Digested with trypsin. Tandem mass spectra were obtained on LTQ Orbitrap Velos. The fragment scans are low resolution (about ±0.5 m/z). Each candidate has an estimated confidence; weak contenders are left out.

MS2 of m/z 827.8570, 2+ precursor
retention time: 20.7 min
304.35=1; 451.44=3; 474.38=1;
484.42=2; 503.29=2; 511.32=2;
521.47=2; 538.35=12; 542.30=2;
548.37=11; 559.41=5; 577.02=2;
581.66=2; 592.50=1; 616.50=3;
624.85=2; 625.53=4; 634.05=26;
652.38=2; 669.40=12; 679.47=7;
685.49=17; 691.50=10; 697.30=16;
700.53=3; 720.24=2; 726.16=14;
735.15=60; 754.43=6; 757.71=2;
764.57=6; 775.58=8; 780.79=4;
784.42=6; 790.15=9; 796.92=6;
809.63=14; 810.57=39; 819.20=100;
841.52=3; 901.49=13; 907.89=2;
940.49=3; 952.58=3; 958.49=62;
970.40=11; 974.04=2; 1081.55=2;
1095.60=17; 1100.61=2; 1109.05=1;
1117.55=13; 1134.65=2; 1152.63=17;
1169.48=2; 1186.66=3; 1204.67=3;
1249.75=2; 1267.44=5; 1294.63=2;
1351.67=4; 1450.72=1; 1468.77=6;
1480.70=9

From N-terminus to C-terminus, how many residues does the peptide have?
The peptide has 15 residues.

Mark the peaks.
538.35	y4
685.49	y5 +F
901.49	y7 +SE
958.49	y8 +G
1095.60	y9 +H
548.37	y9++
1152.63	y10 +G
634.05	y11++ +N
691.50	y12++ +D
1468.77	y13 +S
735.15	y13++
784.42	y14++ +V
503.29	b5
697.30	b7 +GH
754.43	b8 +G
841.52	b9 +S
970.40	b10 +E
1117.55	b11 +F
559.41	b11++
1204.67	b12 +S
1351.67	b13 +F
1480.70	b14 +E
521.47	y4-NH3
940.49	y8-H2O
624.85	y11-H2O++
1450.72	y13-H2O
726.16	y13-H2O++
775.58	y14-H2O++
542.30	b6-H2O
679.47	b7-H2O
952.58	b10-H2O
1100.61	b11-NH3
1186.66	b12-H2O
669.40	a7
819.20	p-H2O++

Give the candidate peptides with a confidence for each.
1) SVSDNGHGSEFSFER (confidence 0.99)

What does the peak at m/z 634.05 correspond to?
The peak at m/z 634.05 is the ion y11++, which here means the last 11 residues (NGHGSEFSFER), charge 2+.

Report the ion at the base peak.
The ion observed at m/z 819.20 is p-H2O++. It represents the whole peptide after loss of water.

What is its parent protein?
Vesicle-associated protein 1-1 (PVA11, Q8VZ95), residues 164 to 178 (not unique: other genes encoding it, 1).